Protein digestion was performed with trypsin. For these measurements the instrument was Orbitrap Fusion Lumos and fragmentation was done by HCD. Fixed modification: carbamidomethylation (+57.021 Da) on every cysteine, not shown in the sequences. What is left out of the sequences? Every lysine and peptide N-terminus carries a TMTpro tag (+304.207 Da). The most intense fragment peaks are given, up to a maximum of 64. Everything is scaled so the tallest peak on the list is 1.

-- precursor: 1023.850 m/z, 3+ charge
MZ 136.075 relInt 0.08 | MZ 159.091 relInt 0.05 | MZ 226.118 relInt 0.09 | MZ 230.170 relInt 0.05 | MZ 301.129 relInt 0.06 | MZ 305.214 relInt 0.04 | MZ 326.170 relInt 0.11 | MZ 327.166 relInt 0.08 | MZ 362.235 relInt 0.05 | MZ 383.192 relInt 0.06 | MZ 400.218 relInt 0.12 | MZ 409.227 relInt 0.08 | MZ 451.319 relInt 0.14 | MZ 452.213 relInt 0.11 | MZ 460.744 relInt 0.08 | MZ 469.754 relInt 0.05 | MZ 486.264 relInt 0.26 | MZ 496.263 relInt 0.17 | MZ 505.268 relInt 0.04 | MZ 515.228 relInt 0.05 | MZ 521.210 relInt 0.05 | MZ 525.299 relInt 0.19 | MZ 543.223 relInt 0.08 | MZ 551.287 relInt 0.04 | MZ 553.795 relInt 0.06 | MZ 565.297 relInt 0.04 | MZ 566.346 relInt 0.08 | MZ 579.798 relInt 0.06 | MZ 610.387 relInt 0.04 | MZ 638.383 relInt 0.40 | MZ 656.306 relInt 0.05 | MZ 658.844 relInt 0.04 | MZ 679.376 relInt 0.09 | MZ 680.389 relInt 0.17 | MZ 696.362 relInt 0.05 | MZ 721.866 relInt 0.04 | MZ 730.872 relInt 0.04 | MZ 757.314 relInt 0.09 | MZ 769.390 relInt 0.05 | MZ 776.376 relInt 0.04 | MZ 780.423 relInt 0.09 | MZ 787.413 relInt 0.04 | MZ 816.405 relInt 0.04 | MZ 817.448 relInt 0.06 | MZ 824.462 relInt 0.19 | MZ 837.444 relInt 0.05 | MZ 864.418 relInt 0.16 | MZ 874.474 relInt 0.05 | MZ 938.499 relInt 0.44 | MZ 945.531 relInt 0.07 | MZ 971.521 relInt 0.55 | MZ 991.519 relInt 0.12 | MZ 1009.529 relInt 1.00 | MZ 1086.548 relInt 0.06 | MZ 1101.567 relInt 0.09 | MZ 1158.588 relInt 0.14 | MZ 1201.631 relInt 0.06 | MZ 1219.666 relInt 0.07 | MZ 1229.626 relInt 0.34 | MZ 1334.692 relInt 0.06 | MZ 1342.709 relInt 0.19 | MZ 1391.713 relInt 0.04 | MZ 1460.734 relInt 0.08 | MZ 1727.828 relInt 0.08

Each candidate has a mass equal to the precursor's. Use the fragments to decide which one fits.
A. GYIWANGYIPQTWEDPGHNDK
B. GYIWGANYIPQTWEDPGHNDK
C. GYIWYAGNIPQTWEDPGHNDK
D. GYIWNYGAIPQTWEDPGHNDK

Choice D (GYIWNYGAIPQTWEDPGHNDK).

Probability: 99%
Peak annotations: y1 at 451.32; y2 at 566.35; y3 at 680.39; y4 at 817.45; y4^2 at 409.23; y5 at 874.47; y6 at 971.52; y6^2 at 486.26; y7 at 1086.55; y12 at 1727.83; y12^2 at 864.42; b1 at 362.24; b2 at 525.30; b3 at 638.38; b4 at 824.46; b5 at 938.50; b6 at 1101.57; b7 at 1158.59; b8 at 1229.63; b9 at 1342.71; y4-H2O^2 at 400.22; a3 at 610.39; a8 at 1201.63; internal PQ at 226.12; internal WN at 301.13; internal PQT at 327.17; internal WNYG at 521.21; internal PQTWED at 757.31; immonium Y at 136.08; immonium W at 159.09; intact tag at 305.21